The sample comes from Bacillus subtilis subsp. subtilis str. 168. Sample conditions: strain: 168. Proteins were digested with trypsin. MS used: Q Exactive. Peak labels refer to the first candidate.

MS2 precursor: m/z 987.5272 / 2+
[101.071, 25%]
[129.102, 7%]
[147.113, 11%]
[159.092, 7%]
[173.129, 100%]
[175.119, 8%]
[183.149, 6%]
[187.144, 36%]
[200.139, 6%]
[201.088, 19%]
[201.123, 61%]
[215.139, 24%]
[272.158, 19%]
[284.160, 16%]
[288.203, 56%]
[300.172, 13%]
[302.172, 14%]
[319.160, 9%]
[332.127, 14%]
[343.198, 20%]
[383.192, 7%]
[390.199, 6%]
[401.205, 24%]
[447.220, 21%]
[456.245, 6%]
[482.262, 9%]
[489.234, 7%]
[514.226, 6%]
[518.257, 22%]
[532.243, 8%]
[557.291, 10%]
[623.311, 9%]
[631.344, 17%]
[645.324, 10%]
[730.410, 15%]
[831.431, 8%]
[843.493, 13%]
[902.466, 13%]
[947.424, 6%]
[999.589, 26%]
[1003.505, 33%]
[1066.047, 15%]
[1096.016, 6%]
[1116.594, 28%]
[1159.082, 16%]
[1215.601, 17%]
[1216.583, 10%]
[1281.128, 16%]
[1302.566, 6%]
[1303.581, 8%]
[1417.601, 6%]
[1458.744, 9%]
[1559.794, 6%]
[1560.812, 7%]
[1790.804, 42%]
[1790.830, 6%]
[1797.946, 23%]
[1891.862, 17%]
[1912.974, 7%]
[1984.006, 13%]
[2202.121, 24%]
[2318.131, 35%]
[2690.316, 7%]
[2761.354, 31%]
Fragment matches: 147.113 is y1 | 482.262 is y4 | 645.324 is y5 | 831.431 is y7 | 902.466 is y8 | 1003.505 is y9 | 1116.594 is y10 | 1458.744 is y13 | 1559.794 is y14 | 201.123 is b2 | 302.172 is b3 | 129.102 is y1-H2O | 284.160 is b3-H2O | 173.129 is a2 | 456.245 is internal DNLL
Proposed peptide: SLTLTDNLLTASVYSFTK (99%)
Chemical formula: C89H144N20O30
Monoisotopic mass: 1973.0357 Da
Precursor mass error: +2.1 ppm
Share of listed intensity explained: 30%
Cleavages seen: 11 of 17
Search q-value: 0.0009
Organism: Bacillus subtilis
Precursor neutral mass: 1973.040 Da